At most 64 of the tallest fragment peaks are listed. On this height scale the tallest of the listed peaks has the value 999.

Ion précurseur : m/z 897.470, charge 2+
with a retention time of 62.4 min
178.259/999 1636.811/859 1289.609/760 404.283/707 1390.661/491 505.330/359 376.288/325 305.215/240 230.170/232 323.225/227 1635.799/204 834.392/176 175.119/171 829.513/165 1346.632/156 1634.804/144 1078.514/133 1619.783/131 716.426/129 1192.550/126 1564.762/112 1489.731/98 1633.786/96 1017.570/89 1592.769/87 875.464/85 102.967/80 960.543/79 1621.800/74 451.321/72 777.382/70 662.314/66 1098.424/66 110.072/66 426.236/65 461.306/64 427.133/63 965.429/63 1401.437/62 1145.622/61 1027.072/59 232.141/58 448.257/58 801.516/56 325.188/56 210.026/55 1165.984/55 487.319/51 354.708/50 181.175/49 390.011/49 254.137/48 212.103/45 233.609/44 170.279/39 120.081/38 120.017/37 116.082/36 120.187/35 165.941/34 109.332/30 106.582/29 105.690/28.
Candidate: [TMTpro]-VTPNLMGQLC[Carbamidomethyl]GSGR
P(correct): 0.99
Competing matches: none
Calculated mass: 1792.9249 Da
Intensity explained: 47%
Cleavages seen: 10 of 13
Observed mass: 1792.925 Da
Order not fixed by the main ion series: L9-S12
Fragment ions: 175.119 -> y1; 212.103 -> int PN; 232.141 -> y2; 305.215 -> intact tag; 325.188 -> int PNL; 376.288 -> a1; 404.283 -> b1; 426.236 -> int TPNL; 487.319 -> b2-H2O; 505.330 -> b2; 716.426 -> b4; 801.516 -> a5; 829.513 -> b5; 834.392 -> y8; 960.543 -> b6; 965.429 -> y9; 1017.570 -> b7; 1078.514 -> y10; 1145.622 -> b8; 1192.550 -> y11; 1289.609 -> y12; 1390.661 -> y13

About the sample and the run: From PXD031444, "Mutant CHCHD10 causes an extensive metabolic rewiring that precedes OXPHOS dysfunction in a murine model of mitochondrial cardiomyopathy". The sample derives from Mus musculus. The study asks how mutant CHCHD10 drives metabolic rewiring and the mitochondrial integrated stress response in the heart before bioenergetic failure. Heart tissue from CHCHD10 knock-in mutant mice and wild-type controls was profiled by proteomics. Conditions of this sample: material: heart. The digesting enzyme was trypsin. Instrument and fragmentation method: Orbitrap Fusion Lumos, HCD.